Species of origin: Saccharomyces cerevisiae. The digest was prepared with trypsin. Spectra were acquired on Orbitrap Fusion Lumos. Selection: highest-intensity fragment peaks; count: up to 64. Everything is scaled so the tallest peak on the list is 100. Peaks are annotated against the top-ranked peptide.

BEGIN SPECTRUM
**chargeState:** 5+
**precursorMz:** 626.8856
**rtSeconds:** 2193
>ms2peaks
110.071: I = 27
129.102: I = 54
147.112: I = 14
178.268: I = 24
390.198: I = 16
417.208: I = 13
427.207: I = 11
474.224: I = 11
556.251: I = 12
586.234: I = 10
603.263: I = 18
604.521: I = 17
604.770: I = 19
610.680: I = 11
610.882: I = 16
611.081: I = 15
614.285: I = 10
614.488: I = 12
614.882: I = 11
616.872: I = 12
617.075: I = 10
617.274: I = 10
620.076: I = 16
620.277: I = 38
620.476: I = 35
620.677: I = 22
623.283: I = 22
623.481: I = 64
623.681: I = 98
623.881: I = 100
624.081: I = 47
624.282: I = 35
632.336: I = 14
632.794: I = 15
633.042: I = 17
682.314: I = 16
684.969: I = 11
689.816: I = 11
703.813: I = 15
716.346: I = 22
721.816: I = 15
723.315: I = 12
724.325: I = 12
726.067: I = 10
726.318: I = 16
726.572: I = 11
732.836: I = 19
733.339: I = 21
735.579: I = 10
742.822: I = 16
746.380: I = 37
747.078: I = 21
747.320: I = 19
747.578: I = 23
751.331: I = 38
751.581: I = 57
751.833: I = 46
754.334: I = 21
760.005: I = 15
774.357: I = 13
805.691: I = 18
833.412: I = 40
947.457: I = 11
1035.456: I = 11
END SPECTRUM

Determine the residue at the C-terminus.
Residue: lysine (K).

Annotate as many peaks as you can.
623.881 (parent-NH3^5+ 13C2), 623.681 (parent-NH3^5+ 13C), 623.481 (parent-NH3^5+), 129.102 (y1-H2O), 624.081 (parent-NH3^5+ 13C3), 833.412 (y7), 746.380 (y6), 110.071 (Imm-H), 623.283 (parent-H2O^5+), 716.346 (b6), 733.339 (y13^2+ 13C), 732.836 (y13^2+), 805.691 (y21^3+), 603.263 (b5), 390.198 (y3), 682.314 (y12^2+), 703.813 (b12^2+), 760.005 (y20^3+), 632.336 (y5), 147.112 (y1), 417.208 (y7^2+), 724.325 (y13-NH3^2+), 556.251 (b14^3+), 947.457 (y8), 474.224 (b4), 427.207 (b7^2+), 1035.456 (b18^2+), 586.234 (b5-NH3)

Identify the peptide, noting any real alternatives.
KTEDEIHEDTAHLM(ox)TTSNNNSNNKNEK
Confidence: 99%
Could also be: -

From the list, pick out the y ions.
y1, y3, y5, y6, y7, y8, y12, y13, y20 and y21.

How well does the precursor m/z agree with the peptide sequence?
+0.4 ppm, based on a calculated m/z of 626.8854.

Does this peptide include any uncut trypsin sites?
n = 2; after K1 and K24.

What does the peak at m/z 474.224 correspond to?
m/z 474.224 is b4: the first 4 residues (KTED), charge 1+.